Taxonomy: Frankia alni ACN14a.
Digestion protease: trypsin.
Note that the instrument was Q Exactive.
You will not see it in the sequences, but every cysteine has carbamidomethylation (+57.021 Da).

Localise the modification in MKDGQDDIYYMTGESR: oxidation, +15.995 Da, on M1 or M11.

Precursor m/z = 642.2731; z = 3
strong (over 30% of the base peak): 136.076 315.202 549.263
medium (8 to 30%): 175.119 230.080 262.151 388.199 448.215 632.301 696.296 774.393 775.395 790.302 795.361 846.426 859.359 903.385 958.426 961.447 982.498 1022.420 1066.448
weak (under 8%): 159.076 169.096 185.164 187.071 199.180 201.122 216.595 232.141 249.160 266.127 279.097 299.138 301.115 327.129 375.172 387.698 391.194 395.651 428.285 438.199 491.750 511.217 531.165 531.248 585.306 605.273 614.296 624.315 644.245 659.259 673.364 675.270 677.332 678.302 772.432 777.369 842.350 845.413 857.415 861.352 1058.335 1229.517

The modification lies on M11, hence MKDGQDDIYYM[Oxidation]TGESR. M11 fits y6 at 696.296, y7 at 859.359 and b8 at 903.385; the alternative, M1, fails to.

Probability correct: 0.99
Annotated peaks:
m/z 175.12: y1 +R
m/z 262.15: y2 +S
m/z 391.19: y3 +E
m/z 448.22: y4 +G
m/z 549.26: y5 +T
m/z 696.30: y6 +M[Oxidation]
m/z 859.36: y7 +Y
m/z 1022.42: y8 +Y
m/z 375.17: b3 +MKD
m/z 216.60: b4++ +G
m/z 675.27: b6 +QD
m/z 790.30: b7 +D
m/z 395.65: b7++
m/z 903.39: b8 +I
m/z 1066.45: b9 +Y
m/z 1229.52: b10 +Y
m/z 531.25: y5-H2O
m/z 266.13: y5-H2O++
m/z 632.30: y6-CH4SO
m/z 795.36: y7-CH4SO
m/z 958.43: y8-CH4SO
m/z 159.08: internal TG
m/z 187.07: internal GE
m/z 301.12: internal DGQ
m/z 136.08: immonium Y